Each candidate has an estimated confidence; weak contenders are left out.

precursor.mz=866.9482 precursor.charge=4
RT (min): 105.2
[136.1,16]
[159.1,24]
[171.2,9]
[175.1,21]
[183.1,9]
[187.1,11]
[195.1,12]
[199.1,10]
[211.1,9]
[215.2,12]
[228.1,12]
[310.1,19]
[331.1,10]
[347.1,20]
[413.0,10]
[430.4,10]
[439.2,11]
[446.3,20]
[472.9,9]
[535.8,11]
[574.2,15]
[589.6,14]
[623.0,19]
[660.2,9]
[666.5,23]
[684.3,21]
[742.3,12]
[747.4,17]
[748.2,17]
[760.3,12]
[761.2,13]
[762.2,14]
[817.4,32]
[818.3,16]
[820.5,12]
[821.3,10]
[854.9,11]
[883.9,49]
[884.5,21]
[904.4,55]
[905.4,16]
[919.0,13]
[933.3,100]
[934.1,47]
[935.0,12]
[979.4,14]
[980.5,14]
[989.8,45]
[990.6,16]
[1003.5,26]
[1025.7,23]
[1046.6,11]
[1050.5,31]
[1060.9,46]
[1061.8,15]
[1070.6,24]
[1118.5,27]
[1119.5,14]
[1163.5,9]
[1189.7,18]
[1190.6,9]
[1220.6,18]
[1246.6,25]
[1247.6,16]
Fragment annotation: y1+ +R 175.1, y3+ +GD 347.1, y4+ +V 446.3, y5+ +Q 574.2, y6+ +W 760.3, y7+ +G 817.4, y8+ +S 904.4, y9+ +V 1003.5, y10+ +D 1118.5, y11+ +A 1189.7, y12+ +G 1246.6, b2+ +GH 195.1, b3+ +D 310.1, b7+ 747.4, b10+ +PII 1070.6, b10++ 535.8, b18++ 933.3, b19++ +I 989.8, b21++ +AA 1060.9, b16++ or b26+++ 854.9, b17++ or b27+++ 883.9, W immonium 159.1, y7+ M+1 818.3, y8+ M+1 905.4, y10+ M+1 1119.5, y11+ M+1 1190.6, y12+ M+1 1247.6
Candidate peptides:
- GHDPVQLPIIPGHEFAGVIAAVGADVSGWQVGDR (firm)
Calculated monoisotopic mass: 3463.7637 Da | Mass error: +0.0 ppm | Explained intensity: 56% | Bonds covered: 18 of 33 | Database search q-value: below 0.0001 | Taxon: Mycolicibacterium smegmatis | Precursor neutral mass: 3463.764 Da | Stretches of unproven order: G1-H2, P4-L7, P8-I10, P11-V18, G32-D33

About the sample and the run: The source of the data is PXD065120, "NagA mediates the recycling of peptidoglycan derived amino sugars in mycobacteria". Organism(s): Mycolicibacterium smegmatis. The sample: material: whole cells; medium: Middlebrook 7H9; time: mid-exponential phase (OD600 0.8); genotype: wild type. Digested with trypsin. What were the spectra measured on? Orbitrap Fusion. Low-resolution MS/MS; allow 0.5 m/z on fragment masses.